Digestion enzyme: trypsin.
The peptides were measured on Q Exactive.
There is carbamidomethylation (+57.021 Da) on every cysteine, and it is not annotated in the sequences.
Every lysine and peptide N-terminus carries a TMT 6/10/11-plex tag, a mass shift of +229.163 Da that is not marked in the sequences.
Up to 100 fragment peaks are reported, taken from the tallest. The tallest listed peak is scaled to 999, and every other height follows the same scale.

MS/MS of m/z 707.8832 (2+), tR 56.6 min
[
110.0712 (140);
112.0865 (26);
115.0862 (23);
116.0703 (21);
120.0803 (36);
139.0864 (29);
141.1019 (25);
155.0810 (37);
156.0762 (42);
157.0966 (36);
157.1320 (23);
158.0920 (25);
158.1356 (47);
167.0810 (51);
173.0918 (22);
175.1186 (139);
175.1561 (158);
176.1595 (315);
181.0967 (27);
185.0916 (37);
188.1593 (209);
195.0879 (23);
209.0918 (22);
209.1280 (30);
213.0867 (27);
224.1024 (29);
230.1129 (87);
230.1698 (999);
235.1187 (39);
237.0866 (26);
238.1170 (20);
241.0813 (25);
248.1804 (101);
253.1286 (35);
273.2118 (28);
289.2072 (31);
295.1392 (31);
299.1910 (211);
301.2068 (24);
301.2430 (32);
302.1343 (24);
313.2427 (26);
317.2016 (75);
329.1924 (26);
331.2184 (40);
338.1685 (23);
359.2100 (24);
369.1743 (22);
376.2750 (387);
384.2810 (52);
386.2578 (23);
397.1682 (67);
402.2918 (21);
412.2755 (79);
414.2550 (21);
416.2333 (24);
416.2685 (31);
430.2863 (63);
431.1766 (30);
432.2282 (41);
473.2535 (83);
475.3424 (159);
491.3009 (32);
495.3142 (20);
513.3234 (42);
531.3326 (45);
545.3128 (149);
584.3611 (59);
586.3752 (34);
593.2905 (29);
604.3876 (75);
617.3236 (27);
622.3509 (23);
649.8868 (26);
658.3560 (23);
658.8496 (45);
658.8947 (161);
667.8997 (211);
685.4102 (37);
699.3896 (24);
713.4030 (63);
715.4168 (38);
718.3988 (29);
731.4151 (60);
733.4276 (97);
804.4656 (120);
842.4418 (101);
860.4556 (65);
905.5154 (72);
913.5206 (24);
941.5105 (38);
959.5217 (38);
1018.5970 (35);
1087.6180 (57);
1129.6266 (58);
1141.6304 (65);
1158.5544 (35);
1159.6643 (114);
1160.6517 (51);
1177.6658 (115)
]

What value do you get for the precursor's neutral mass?
Using (m/z − 1.00728) × 2, the mass is 1413.752 Da.

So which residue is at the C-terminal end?
The residue is lysine (K).

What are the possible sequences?
S(+79.97)LTAEEVK (secure, 99%)

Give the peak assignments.
230.1698 (whole tag); 302.1343 (int(TAE)); 369.1743 (a1); 376.2750 (y1); 397.1682 (b1); 412.2755 (b2-H3PO4); 431.1766 (int(TAEE)); 475.3424 (y2); 513.3234 (b3-H3PO4); 584.3611 (b4-H3PO4); 586.3752 (y3-H2O); 593.2905 (b3-H2O); 604.3876 (y3); 658.8947 (p-H3PO4²⁺); 713.4030 (b5-H3PO4); 715.4168 (y4-H2O); 733.4276 (y4); 804.4656 (y5); 842.4418 (b6-H3PO4); 905.5154 (y6); 941.5105 (b7-H3PO4); 1018.5970 (y7)

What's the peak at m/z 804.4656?
m/z 804.4656 is due to y5, that is, the last 5 residues (AEEVK), charge 1+.

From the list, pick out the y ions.
y1, y2, y3, y4, y5, y6 and y7.

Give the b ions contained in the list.
b1.

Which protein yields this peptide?
ATPase family AAA domain-containing protein 2 (ATAD2, Q6PL18), residues 969 to 976.